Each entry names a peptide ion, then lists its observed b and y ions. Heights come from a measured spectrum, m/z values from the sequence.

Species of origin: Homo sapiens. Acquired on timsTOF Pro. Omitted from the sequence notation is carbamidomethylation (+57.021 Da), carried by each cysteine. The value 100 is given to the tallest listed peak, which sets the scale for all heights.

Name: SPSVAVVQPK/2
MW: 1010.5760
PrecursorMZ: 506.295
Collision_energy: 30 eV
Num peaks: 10
244.1656 44 y2
272.1241 31 b3
442.2296 20 b5
471.2926 25 y4
541.2980 27 b6
570.3610 31 y5
640.3665 23 b7
641.3981 100 y6
740.4665 49 y7
827.4985 49 y8

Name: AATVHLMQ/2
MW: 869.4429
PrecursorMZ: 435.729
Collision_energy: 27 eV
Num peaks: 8
391.2010 40 y3
480.2565 74 b5
528.2599 100 y4
593.3406 73 b6
627.3283 20 y5
724.3810 4 b7
728.3760 48 y6
799.4131 23 y7

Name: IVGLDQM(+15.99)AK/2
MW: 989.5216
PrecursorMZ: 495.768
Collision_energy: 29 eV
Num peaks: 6
365.1853 44 y3
493.2439 29 y4
608.2708 19 y5
721.3549 22 y6
778.3763 100 y7
877.4448 44 y8

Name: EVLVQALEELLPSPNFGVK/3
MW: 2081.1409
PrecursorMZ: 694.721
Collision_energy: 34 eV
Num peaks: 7
423.2294 88 y8²⁺
640.3665 46 b6
661.3668 39 y6
753.4505 74 b7
845.4516 100 y8
882.4931 64 b8
1011.5357 78 b9

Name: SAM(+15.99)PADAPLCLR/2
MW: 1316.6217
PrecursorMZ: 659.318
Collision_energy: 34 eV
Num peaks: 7
448.2337 60 y3
658.3705 67 y5
729.4076 57 y6
844.4346 71 y7
915.4717 58 y8
1012.5244 25 y9
1230.5969 100 y11

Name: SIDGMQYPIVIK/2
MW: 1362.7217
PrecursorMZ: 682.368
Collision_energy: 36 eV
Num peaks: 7
316.1503 50 b3
359.2653 26 y3
569.4021 100 y5
632.2708 47 b6
860.5240 65 y7
1048.5859 19 y9
1163.6129 49 y10

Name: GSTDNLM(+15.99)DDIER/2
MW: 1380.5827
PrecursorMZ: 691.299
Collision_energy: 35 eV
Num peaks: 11
304.1616 40 y2
361.1354 83 b4
417.2456 39 y3
532.2725 53 y4
588.2624 7 b6
647.2995 100 y5
735.2978 41 b7
794.3349 89 y6
907.4189 74 y7
1021.4619 34 y8
1136.4888 26 y9

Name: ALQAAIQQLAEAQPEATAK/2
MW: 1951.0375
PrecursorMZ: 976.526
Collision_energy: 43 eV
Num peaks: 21
313.1870 83 b3
384.2242 74 b4
390.2347 100 y4
455.2613 79 b5
568.3453 82 b6
616.3301 67 y6
696.4039 62 b7
744.3887 96 y7
815.4258 80 y8
824.4625 81 b8
937.5466 75 b9
944.4683 51 y9
1008.5837 67 b10
1015.5055 67 y10
1128.5895 100 y11
1137.6262 47 b11
1208.6633 46 b12
1256.6481 37 y12
1336.7219 79 b13
1384.7067 78 y13
1497.7908 43 y14

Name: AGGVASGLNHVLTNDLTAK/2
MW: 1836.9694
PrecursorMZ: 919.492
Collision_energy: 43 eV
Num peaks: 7
613.3304 98 b8
661.3515 81 y6
727.3734 56 b9
762.3992 54 y7
864.4323 100 b10
875.4833 58 y8
963.5007 37 b11

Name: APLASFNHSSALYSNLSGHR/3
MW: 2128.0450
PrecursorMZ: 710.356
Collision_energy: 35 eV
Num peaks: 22
353.2183 49 b4
456.2314 35 y4
523.7725 86 y9²⁺
542.2645 71 b11²⁺
569.3154 61 y5
598.8066 98 b12²⁺
680.3383 51 b13²⁺
683.3583 45 y6
701.3617 68 b7
714.8525 100 y13²⁺
770.3904 98 y7
880.9338 35 b17²⁺
888.9243 99 y16²⁺
924.4428 53 y17²⁺
925.4526 88 b9
933.4537 49 y8
980.9849 53 y18²⁺
1029.5112 47 y19²⁺
1046.5377 84 y9
1083.5217 36 b11
1204.6069 31 y11
1291.6389 61 y12

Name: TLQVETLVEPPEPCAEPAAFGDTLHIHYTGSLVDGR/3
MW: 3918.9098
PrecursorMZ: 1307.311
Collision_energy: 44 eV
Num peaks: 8
571.3086 55 b5
672.3563 24 b6
703.3734 100 y7
785.4404 69 b7
884.5088 61 b8
1013.5513 86 b9
1454.1902 52 y27²⁺
1568.2456 52 y29²⁺